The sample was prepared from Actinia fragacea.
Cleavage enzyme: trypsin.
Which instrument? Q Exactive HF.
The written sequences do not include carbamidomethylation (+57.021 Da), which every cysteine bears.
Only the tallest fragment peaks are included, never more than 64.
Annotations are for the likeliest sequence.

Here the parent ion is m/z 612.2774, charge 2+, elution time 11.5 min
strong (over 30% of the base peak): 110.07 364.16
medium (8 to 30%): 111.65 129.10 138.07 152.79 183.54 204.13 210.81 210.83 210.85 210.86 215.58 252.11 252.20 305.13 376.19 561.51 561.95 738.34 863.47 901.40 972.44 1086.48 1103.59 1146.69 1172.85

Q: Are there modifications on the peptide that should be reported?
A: No, none.

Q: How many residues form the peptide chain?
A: 11 residues in total.

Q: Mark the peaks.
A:
110.07 → imm H
129.10 → y1-H2O
204.13 → y2
252.11 → b2
305.13 → b3-H2O
364.16 → y3
738.34 → y7
901.40 → y8
972.44 → y9
1086.48 → y10

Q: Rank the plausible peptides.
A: HNAYSSSICGK
Estimated confidence: confident
Other possibilities: -